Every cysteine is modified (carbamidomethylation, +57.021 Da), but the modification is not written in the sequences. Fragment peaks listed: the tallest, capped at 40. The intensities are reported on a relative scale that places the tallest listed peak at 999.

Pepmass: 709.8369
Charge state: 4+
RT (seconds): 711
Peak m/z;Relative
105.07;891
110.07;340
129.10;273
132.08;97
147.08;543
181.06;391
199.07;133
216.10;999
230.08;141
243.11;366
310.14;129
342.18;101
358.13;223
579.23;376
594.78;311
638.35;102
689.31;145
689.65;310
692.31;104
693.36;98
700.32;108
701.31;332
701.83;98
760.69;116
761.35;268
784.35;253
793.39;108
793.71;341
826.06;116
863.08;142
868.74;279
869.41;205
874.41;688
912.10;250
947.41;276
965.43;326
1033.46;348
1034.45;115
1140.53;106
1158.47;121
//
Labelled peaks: y1+ (147.08); y2+ (310.14); y5+ (638.35); y17++ (1033.46); y17+++ (689.31); y19++ (1140.53); y19+++ (760.69); y20+++ (793.71); y22+++ (874.41); b2+ (216.10); b2-NH3+ (199.07); NQV internal (342.18); Imm-H (110.07); y17+++ 13C (689.65)
Top hit: SQNQVTIHSQDQEHGHKEN(+0.98)KISYQ (50%); else SQNQVTIHSQDQ(+0.98)EHGHKENKISYQ (20%); else SQNQVTIHSQ(+0.98)DQEHGHKENKISYQ (15%)
Protein: Semenogelin-2 (SEMG2, Q02383)
Measured neutral mass: 2835.318 Da

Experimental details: Taxon: Homo sapiens. Sample conditions: material: ejaculated spermatozoa. Fragmentation | HCD.